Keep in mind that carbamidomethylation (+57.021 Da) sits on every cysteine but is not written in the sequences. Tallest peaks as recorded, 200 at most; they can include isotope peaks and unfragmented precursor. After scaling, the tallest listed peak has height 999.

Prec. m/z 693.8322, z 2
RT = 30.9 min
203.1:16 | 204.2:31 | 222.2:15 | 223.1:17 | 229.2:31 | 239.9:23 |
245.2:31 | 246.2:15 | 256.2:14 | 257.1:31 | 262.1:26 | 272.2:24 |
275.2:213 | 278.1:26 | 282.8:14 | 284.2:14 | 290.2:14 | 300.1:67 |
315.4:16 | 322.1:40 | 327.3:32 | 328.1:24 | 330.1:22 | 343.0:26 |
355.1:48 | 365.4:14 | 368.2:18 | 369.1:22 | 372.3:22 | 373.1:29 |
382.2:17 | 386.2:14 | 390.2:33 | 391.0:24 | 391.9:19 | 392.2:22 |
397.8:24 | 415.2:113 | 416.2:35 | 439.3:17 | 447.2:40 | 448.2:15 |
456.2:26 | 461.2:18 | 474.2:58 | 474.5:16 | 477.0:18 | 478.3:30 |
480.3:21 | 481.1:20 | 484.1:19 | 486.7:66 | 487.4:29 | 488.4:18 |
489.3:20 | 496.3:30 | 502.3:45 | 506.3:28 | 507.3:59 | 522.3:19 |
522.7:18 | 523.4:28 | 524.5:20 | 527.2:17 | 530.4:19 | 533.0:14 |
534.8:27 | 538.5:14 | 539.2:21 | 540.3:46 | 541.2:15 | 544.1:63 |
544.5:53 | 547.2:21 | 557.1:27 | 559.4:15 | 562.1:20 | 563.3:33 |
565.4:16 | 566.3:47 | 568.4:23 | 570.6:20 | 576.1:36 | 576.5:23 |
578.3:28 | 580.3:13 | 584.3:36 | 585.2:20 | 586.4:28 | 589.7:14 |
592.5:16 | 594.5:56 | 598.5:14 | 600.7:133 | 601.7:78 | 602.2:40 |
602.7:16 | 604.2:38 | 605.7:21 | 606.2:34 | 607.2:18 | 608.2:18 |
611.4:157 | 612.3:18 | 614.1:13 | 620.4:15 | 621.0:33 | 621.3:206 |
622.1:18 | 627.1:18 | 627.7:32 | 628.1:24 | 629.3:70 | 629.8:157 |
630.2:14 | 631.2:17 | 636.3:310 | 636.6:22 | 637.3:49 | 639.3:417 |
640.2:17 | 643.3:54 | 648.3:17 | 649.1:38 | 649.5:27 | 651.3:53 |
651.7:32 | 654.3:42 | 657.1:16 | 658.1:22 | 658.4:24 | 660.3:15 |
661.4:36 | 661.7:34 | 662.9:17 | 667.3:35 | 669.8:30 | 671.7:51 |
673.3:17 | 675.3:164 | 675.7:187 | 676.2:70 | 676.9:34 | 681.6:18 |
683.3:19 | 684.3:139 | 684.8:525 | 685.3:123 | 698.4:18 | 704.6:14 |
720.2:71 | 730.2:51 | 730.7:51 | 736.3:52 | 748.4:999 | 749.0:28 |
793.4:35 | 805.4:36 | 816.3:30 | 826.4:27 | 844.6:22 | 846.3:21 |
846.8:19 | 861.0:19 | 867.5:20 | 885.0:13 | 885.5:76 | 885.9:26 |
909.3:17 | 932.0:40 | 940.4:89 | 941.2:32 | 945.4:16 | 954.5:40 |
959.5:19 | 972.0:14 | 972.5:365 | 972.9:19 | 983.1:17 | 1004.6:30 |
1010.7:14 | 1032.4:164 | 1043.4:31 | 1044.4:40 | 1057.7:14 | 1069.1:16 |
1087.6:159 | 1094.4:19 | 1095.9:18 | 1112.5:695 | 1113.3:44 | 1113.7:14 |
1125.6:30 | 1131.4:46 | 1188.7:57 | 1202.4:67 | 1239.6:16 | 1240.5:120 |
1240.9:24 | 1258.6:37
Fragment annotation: 748.4 [y7], 1112.5 [b11], 684.8 [parent-H2O^2+], 639.3 [b6], 972.5 [y9], 636.3 [y12^2+], 275.2 [y2], 1087.6 [y10], 611.4 [a6], 600.7 [y11^2+], 1240.5 [b12], 415.2 [b4], 940.4 [b9], 885.5 [y8], 300.1 [b3], 474.2 [a5], 736.3 [b7], 502.3 [b5], 447.2 [y4], 954.5 [y9-H2O], 416.2 [b4 iso1], 793.4 [b8], 390.2 [y3], 941.2 [b9 iso1], 272.2 [a3], 372.3 [y3-H2O], 640.2 [b6 iso1], 448.2 [y4 iso1]
Possible peptides:
- DALDSHPGFGDKK (0.99)
Elemental formula: C60H91N17O21; Error: -5.5 ppm; Bond coverage: 12 of 12; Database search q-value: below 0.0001; Protein's organism: Prymnesium parvum; Stretches of unproven order: none

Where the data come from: This one is from Prymnesium parvum. The sample: strain: 12B1; material: lyophilized cell pellet; extract: tryptic peptides (urea/SDS lysate). The enzyme used for digestion was trypsin. Note that the data were acquired on Orbitrap Fusion with CID fragmentation. MS2 resolution: low (0.5 m/z tolerance).